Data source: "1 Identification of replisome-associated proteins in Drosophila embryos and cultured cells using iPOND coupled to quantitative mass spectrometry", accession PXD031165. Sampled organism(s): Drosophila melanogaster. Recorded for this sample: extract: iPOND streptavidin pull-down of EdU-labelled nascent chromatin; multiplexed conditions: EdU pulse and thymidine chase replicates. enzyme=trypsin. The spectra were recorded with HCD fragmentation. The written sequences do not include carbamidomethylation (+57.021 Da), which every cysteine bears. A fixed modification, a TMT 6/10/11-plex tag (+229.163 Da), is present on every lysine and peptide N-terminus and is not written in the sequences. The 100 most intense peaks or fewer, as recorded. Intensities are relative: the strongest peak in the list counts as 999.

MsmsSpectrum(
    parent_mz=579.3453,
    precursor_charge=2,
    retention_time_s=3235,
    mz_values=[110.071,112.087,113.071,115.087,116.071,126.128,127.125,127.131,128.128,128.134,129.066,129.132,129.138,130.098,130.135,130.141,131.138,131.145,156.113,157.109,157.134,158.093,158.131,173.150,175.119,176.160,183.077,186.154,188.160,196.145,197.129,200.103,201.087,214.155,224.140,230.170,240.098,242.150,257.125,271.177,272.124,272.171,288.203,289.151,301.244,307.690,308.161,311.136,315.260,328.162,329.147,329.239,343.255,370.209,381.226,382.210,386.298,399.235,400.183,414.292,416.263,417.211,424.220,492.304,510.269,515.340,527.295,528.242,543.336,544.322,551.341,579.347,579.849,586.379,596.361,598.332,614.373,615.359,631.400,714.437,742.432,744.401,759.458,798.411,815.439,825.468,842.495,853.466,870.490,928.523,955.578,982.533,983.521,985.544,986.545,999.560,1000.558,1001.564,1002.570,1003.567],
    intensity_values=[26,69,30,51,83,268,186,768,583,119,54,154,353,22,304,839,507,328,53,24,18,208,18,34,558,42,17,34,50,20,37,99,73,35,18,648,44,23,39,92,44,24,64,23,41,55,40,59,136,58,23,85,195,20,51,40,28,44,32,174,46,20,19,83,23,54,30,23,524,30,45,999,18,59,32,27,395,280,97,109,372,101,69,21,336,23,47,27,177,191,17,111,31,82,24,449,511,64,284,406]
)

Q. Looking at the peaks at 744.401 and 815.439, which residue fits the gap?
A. Here the gap is 71.038, a match for alanine (A) with its residue mass of 71.037.

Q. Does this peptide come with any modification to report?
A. No reportable modification.

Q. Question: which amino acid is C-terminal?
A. Arginine [R].

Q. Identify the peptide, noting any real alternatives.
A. LAEAQQLR
Certainty: 99%

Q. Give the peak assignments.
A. immonium R-NH3 (112.087) | reporter ion (126.128) | reporter ion (127.125) | reporter ion (127.131) | reporter ion (128.128) | reporter ion (128.134) | reporter ion (129.132) | reporter ion (129.138) | reporter ion (130.135) | reporter ion (130.141) | reporter ion (131.138) | reporter ion (131.145) | y1-H2O (157.109) | y1-NH3 (158.093) | y1 (175.119) | int. AE-H2O (183.077) | int. AQ (200.103) | int. AE (201.087) | int. QL-CO (214.155) | cleaved tag (230.170) | int. QL (242.150) | int. QQ (257.125) | y2-NH3 (271.177) | int. AEA (272.124) | y2 (288.203) | int. EAQ-H2O (311.136) | a1 (315.260) | int. AQQ (328.162) | int. EAQ (329.147) | b1 (343.255) | int. QQL (370.209) | a2 (386.298) | y3-NH3 (399.235) | int. AEAQ (400.183) | b2 (414.292) | y3 (416.263) | a3 (515.340) | y4-NH3 (527.295) | b3 (543.336) | y4 (544.322) | precursor²⁺ (579.347) | precursor²⁺ isotope (579.849) | a4 (586.379) | b4-H2O (596.361) | y5-NH3 (598.332) | b4 (614.373) | y5 (615.359) | a5 (714.437) | b5 (742.432) | y6 (744.401) | y7-NH3 (798.411) | y7 (815.439) | a6 (842.495) | b6-NH3 (853.466) | b6 (870.490)